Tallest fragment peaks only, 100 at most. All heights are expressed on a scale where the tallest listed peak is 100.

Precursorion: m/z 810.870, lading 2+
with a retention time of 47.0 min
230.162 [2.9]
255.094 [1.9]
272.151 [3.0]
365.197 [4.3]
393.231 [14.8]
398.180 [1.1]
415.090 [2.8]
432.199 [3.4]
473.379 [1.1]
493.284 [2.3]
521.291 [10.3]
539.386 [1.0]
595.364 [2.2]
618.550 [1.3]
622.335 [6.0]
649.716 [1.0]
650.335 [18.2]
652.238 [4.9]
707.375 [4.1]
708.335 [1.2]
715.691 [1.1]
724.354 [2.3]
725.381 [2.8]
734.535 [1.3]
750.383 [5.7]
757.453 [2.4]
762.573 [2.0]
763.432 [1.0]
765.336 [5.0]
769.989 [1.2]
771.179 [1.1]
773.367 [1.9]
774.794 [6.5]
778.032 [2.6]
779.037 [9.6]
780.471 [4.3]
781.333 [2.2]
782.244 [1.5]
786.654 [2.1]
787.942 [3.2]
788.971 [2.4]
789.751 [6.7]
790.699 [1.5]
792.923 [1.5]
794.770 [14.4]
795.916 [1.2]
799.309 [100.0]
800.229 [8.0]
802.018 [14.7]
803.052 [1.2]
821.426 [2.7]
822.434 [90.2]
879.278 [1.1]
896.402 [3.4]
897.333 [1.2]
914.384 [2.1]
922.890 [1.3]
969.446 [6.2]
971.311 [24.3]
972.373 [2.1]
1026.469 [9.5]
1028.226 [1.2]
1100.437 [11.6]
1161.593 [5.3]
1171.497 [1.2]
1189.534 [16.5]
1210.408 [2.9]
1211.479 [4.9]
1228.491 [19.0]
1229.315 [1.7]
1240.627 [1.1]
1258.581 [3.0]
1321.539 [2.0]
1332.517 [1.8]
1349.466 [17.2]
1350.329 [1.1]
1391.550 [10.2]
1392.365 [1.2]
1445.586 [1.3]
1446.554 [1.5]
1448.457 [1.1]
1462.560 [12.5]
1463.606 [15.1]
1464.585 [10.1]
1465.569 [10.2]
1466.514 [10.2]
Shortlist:
1. [+229.1629]-YQQ[+0.9840]GDFGYC[+57.0215]PR | 99%
PTMs: a TMT 6/10/11-plex tag on the N-terminus, deamidation on Q3 and carbamidomethylation on C9
Chemical formula: C69[13C]4H102N17[15N]O22S
Monoisotopic mass: 1619.7241 Da
Share of listed intensity explained: 21%
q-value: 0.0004
Measured neutral mass: 1619.725 Da
Stretches of unproven order: D5-F6, C9-R11
Fragment matches:
m/z 393.23: b1
m/z 432.20: y3
m/z 493.28: a2
m/z 521.29: b2
m/z 622.34: a3
m/z 650.34: b3
m/z 897.33: y7-NH3
m/z 914.38: y7
m/z 969.45: b6
m/z 1026.47: b7
m/z 1100.44: y9
m/z 1171.50: b8-H2O
m/z 1189.53: b8
m/z 1211.48: y10-NH3
m/z 1228.49: y10
m/z 1332.52: b9-NH3

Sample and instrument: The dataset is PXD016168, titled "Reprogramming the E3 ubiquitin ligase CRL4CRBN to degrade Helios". The sample analysed here came from Homo sapiens. Sample conditions: run type: fraction series; strain: Jurkat; material: cells; health: T-cell acute lymphoblastic leukemia cell line; time: 4 hours; tmt channels: vehicle (DMSO) x3, ALV1 1 µM, ALV2 1 µM; fraction: 4. Digested with trypsin. Fragmentation by CID; spectra measured on Orbitrap Fusion Lumos.